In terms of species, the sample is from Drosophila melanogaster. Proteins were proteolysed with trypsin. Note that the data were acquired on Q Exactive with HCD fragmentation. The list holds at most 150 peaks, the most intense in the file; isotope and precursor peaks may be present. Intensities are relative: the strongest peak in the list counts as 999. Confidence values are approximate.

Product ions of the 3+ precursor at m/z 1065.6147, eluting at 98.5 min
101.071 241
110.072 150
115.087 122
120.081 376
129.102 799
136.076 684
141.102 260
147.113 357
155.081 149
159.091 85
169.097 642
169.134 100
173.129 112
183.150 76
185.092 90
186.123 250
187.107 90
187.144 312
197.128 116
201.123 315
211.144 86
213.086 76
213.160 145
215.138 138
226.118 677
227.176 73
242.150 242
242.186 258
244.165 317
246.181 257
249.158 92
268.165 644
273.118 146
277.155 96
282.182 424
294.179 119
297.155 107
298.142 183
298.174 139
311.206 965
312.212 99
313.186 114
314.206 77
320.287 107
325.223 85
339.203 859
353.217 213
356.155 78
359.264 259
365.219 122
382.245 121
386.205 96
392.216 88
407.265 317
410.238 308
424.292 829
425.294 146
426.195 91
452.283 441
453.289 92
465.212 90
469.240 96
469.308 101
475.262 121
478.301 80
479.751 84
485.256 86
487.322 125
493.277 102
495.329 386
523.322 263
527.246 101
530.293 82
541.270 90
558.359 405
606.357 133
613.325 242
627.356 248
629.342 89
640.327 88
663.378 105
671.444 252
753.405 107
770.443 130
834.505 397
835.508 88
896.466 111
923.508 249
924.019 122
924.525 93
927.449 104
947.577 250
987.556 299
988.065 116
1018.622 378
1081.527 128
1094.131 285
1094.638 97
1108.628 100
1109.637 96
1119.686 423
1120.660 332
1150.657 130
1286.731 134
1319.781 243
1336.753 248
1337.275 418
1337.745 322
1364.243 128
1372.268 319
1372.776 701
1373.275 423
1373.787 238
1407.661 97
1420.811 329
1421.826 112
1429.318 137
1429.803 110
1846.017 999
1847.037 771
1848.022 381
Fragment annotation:
147.113	y1+ +K
246.181	y2+ +V
359.264	y3+ +L
487.322	y4+ +Q
244.165	y4++
558.359	y5+ +A
671.444	y6+ +I
834.505	y7+ +Y
947.577	y8+ +L
1018.622	y9+ +A
1119.686	y10+ +T
1319.781	y12+ +SL
1420.811	y13+ +T
1846.017	y17+
923.508	y17++
987.556	y18++ +K
1336.753	y25++
1372.268	y26++ +A
268.165	b3+ +LGP
339.203	b4+ +A
452.283	b5+ +L
523.322	b6+ +A
896.466	b10+
1108.628	b12+ +IV
129.102	y1-H2O+
469.308	y4-H2O+
606.357	b7-H2O+
663.378	b8-H2O+
311.206	a4+
424.292	a5+
495.329	a6+
226.118	internal-GPA
273.118	internal-TGN
282.182	internal-PAL
313.186	internal-IAQ
314.206	internal-TIV
353.217	internal-PALA
386.205	internal-GNTI
426.195	internal-PAEQ
527.246	internal-PAEQT
101.071	immonium Q
136.076	immonium Y
312.212	a4+ 13C
425.294	a5+ 13C
453.289	b5+ 13C
835.508	y7+ 13C
988.065	y18++ 13C
1109.637	b12+ 13C
1372.776	y26++ 13C
1373.275	y26++ 13C2
1373.787	y26++ 13C3
1421.826	y13+ 13C
Leading candidate: LGPALATGNTIVLKPAEQTSLTALYIAQLVK (confidence 0.99)
Calculated mass: 3193.8326 Da
Precursor error: -3.2 ppm
Explained intensity: 59%
Bond coverage: 20 of 30
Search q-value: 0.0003
Neutral mass: 3193.822 Da
Order not fixed by the main ion series: L1-P3, T7-T10, I11-V12, P15-Q18, S20-L21